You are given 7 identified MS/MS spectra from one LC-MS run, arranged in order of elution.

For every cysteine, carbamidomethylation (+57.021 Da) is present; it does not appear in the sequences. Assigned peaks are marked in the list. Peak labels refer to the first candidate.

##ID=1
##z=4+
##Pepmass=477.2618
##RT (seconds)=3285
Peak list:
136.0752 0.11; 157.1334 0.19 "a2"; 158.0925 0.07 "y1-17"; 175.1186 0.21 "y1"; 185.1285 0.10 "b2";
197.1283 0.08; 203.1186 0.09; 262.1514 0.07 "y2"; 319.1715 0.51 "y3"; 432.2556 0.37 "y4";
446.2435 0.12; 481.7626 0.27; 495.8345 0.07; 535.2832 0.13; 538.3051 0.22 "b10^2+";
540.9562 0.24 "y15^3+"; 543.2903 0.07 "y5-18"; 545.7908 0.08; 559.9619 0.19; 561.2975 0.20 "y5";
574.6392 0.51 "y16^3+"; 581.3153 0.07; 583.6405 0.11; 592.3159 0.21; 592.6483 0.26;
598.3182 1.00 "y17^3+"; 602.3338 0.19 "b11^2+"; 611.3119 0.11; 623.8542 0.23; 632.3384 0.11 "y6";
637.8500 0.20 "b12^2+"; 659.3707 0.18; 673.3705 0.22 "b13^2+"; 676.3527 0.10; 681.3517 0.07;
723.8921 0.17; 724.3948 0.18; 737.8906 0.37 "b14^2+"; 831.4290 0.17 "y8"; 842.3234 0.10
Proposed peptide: LATPPRRAPDQAAEIGSR
How sure: 0.99
Mass error: +0.0 ppm | Explained intensity: 63% | Measured neutral mass: 1905.018 Da

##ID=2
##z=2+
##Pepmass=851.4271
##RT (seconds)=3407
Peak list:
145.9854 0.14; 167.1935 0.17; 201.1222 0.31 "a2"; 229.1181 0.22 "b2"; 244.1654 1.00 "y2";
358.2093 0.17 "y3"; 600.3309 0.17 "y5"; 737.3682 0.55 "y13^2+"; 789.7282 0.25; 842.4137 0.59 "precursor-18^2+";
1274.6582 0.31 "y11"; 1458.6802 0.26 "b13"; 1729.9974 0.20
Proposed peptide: EVAQDCTKAVELNPK
How sure: 0.90
Mass error: -0.4 ppm | Explained intensity: 83% | Measured neutral mass: 1700.840 Da

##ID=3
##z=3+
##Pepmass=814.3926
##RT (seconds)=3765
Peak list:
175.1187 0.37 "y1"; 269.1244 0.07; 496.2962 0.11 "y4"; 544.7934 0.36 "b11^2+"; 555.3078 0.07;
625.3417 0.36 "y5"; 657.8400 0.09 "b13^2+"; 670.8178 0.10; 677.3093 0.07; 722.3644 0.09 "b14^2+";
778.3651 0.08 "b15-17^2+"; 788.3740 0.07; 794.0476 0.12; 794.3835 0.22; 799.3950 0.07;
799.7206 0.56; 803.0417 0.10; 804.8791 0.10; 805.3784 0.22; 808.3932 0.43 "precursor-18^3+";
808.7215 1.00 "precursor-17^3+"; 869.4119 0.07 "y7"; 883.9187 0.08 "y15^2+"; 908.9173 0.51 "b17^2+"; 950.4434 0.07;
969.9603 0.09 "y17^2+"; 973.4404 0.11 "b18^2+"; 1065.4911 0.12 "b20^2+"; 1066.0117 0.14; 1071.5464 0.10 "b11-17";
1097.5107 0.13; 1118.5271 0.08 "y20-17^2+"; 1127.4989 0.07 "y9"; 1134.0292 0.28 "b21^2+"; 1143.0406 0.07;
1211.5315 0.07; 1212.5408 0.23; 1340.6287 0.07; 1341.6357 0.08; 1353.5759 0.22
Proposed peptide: TSGTRATSLGRPEEEEDELAHR
How sure: 0.90
Mass error: -0.8 ppm | Explained intensity: 61% | Measured neutral mass: 2440.156 Da

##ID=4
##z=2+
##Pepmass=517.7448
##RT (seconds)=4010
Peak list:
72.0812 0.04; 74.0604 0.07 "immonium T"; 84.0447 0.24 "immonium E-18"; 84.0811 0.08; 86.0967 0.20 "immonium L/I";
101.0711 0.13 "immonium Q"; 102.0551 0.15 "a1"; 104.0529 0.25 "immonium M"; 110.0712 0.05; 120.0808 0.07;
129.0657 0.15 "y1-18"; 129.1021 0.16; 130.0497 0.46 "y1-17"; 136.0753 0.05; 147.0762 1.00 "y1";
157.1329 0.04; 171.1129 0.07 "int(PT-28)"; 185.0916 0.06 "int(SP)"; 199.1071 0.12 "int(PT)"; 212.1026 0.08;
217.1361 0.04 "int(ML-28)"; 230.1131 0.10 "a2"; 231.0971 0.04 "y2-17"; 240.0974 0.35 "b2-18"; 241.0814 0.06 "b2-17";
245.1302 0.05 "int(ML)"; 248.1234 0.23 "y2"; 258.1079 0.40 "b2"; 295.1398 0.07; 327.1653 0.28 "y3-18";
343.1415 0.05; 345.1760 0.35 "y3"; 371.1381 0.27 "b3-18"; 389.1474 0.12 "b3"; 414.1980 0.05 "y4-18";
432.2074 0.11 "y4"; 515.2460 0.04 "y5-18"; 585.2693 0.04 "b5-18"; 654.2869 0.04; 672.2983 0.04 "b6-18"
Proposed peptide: EQMLTSPTQ
How sure: 0.99
Mass error: +0.0 ppm | Explained intensity: 88% | Measured neutral mass: 1033.475 Da

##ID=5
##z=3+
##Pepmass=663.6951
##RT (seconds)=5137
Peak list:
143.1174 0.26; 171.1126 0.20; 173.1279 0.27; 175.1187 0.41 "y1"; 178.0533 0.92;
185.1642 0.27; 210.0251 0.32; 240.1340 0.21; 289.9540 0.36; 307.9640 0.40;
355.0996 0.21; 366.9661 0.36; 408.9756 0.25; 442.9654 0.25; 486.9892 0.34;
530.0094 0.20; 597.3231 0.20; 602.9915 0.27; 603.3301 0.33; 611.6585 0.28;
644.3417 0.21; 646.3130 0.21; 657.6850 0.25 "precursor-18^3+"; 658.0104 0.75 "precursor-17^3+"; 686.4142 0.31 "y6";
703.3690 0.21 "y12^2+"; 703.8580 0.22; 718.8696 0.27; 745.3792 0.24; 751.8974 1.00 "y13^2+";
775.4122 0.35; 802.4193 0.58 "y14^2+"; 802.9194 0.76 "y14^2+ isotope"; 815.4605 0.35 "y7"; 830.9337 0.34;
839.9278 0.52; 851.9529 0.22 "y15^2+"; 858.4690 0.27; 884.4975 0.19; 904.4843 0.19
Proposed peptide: GTKVTPGFEEKEGELLVR
How sure: 0.90
Mass error: +2.8 ppm | Explained intensity: 35% | Measured neutral mass: 1988.063 Da

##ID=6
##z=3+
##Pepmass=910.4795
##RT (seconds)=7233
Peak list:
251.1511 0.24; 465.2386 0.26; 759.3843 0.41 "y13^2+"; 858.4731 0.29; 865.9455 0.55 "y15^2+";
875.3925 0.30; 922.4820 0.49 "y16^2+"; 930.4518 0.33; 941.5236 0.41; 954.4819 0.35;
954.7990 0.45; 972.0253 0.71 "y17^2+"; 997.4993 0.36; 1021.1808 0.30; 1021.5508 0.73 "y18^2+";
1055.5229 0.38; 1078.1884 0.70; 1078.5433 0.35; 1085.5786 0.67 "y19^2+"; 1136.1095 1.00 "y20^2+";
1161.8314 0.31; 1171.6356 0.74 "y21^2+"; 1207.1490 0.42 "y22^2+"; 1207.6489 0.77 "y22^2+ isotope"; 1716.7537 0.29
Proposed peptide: STQAATQVVLNVPETRVTCLESGLR
How sure: 0.90
Mass error: -0.4 ppm | Explained intensity: 55% | Measured neutral mass: 2728.417 Da

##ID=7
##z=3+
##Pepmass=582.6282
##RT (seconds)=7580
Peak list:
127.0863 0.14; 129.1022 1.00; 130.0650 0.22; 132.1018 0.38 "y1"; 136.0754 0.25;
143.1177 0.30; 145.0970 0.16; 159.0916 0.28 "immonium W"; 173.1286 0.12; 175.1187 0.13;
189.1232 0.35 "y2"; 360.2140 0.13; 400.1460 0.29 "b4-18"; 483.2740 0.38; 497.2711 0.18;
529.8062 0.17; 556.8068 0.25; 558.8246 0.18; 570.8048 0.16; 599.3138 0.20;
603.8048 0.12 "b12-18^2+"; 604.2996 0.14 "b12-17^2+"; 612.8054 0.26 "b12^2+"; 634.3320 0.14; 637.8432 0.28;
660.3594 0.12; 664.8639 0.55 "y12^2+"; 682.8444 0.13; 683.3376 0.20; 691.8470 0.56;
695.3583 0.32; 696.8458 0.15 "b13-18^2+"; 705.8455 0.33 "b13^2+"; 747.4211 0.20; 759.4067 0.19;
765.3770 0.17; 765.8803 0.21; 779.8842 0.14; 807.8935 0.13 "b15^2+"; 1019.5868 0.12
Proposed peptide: QSSDPRRGGVPSWFGL
How sure: 0.90
Mass error: -1.0 ppm | Explained intensity: 31% | Measured neutral mass: 1744.863 Da

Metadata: Species in the dataset: Homo sapiens and Mus musculus. Digest: trypsin. Spectra were acquired on Q Exactive.